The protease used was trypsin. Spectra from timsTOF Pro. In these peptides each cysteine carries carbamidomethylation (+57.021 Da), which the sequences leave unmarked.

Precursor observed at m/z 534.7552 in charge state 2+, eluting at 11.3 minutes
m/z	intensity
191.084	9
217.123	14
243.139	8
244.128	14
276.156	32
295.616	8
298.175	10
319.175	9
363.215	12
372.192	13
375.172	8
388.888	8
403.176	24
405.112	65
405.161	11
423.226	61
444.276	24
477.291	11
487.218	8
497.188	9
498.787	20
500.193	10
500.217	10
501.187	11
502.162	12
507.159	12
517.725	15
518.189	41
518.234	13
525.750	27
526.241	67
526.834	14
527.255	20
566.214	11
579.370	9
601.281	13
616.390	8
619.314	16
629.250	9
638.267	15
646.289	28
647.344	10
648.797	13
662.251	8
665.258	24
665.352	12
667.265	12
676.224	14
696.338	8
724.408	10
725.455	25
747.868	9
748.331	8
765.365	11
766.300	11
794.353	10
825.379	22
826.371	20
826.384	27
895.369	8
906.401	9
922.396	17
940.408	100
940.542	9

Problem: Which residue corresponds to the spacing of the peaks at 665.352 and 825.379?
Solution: Observed difference: 160.027. Matching residue: cysteine (C) with carbamidomethylation. Residue mass: 160.031.

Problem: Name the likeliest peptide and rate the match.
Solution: KN[+0.9840]CELFEK
Match confidence: 99%

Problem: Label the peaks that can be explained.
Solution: {"244.128": "b2", "276.156": "y2", "423.226": "y3", "518.189": "int. N[+0.9840]CEL", "525.750": "precursor-H2O^2+", "526.241": "precursor-NH3^2+", "646.289": "b5", "647.344": "y5-H2O", "665.352": "y5", "825.379": "y6", "922.396": "b7", "940.408": "y7"}